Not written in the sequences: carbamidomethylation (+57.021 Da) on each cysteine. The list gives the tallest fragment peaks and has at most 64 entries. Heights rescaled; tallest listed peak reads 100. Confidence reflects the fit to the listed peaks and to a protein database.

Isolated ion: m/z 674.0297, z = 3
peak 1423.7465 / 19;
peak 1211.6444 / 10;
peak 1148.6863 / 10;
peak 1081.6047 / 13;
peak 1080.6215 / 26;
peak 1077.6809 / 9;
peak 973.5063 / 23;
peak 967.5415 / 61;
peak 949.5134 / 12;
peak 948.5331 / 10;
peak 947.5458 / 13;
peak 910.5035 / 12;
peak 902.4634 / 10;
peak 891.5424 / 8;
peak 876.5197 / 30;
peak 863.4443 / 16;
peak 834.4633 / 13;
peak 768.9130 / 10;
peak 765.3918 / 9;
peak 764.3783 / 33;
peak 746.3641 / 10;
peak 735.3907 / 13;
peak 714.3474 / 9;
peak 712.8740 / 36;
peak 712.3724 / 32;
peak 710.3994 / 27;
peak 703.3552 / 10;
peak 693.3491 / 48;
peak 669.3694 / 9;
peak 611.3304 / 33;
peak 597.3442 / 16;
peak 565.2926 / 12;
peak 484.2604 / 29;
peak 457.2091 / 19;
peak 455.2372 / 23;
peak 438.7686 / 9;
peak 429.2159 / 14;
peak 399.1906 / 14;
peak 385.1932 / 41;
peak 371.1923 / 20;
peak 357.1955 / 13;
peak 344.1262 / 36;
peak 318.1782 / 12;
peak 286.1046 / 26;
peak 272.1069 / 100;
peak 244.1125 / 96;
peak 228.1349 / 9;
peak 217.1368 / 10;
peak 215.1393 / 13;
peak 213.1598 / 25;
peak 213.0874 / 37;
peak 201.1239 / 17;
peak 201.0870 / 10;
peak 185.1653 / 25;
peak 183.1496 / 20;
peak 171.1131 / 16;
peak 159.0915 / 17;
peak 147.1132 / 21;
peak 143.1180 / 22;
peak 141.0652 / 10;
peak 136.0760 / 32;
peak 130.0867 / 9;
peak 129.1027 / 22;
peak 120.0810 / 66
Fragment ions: {"272.1069": "b2", "244.1125": "a2", "385.1932": "b3", "712.8740": "y14^2+ 13C", "611.3304": "y6", "712.3724": "y14^2+", "710.3994": "y7", "455.2372": "y4", "129.1027": "y1-18", "147.1132": "y1", "1423.7465": "y14", "597.3442": "b5", "357.1955": "a3", "318.1782": "y3", "141.0652": "b1", "130.0867": "y1-17"}
Candidate: [+26.0157]-NMIIVPEMIGSVVGVHNGK
Chance of being right: 0.80
Other contenders: [+26.0157]-NMIVIPEMIGSVVGVHNGK (prob. 0.10); none of these (prob. 0.10)
The peaks leave doubt about the order of one residue pair.

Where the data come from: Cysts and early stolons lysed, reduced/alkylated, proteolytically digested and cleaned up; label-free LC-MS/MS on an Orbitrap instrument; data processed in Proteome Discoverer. Recorded for this sample: organism: Turritopsis sp; material: cyst; treatment: mechanical injury. The digestion used trypsin. Mass spectrometer: LTQ Orbitrap. Fragmentation method: HCD.